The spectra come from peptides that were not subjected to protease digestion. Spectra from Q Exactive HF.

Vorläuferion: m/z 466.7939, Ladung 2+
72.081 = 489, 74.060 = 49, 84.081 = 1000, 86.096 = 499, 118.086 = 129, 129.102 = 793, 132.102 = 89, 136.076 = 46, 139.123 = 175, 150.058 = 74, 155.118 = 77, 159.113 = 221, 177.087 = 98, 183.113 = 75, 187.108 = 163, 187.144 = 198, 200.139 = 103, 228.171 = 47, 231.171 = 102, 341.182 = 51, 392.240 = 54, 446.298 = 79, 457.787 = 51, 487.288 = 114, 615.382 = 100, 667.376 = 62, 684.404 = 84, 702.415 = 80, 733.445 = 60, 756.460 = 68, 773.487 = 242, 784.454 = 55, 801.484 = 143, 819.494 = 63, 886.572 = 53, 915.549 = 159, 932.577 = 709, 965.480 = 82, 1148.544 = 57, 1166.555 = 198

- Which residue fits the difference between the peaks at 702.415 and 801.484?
  Gap of 99.069 observed, consistent with residue mass 99.068 for valine (V).

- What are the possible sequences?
  1. KASTVKSVL - 99%

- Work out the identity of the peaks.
  84.081 imm. K-17, 932.577 precursor, 86.096 imm. L/I, 72.081 imm. V, 773.487 a8, 801.484 b8, 487.288 b5, 200.139 b2, 231.171 y2, 615.382 b6, 132.102 y1, 684.404 b7-18, 702.415 b7, 446.298 y4, 183.113 b2-17, 733.445 y7, 784.454 b8-17, 392.240 b8-18(2+), 457.787 precursor-18(2+), 74.060 imm. T

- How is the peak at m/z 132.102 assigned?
  m/z 132.102 corresponds to y1, i.e. the last residue (L), charge 1+.

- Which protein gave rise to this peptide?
  Leucine-rich PPR motif-containing protein, mitochondrial (LRPPRC, P42704, Homo sapiens), residues 1300 to 1308.

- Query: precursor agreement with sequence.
  The computed m/z is 466.7924; the error is therefore +3.2 ppm.

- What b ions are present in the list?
  b2, b5, b6, b7 and b8.